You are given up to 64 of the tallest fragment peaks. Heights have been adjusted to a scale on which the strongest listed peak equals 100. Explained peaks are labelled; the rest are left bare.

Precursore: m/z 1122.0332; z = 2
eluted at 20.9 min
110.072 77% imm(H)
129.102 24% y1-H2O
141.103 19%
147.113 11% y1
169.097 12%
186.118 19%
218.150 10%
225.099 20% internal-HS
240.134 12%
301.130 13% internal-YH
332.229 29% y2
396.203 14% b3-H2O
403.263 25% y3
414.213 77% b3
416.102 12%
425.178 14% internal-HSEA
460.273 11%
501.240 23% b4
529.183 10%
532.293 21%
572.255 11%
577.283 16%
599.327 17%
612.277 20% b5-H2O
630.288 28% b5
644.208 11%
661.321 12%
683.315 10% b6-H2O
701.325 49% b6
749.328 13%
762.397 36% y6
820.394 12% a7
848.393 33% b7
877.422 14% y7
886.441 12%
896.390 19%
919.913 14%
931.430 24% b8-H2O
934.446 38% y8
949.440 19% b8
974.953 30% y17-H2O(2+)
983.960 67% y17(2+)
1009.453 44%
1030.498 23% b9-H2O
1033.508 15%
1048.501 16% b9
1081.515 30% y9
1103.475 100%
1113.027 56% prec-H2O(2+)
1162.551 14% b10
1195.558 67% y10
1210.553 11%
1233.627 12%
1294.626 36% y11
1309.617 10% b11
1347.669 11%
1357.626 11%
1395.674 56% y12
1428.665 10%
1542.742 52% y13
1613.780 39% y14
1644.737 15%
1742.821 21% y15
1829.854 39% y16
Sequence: LYHSEAFTVNFGDTEEAK[Carbamidomethyl]K
Match confidence: fairly confident, 90%
Other candidates: none
Modified residues: carbamidomethylation on K18; Chemical formula: C100H147N25O34; Calculated monoisotopic mass: 2242.0542 Da; Error: -1.1 ppm; Protein: Alpha-1-antitrypsin (SERPINA1, P01009)

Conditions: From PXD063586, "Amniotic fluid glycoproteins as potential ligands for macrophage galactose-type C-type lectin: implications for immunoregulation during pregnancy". The sample was taken from Homo sapiens. Sample details: material: amniotic fluid. Cleaved with trypsin. Spectra were acquired on Orbitrap Exploris 480.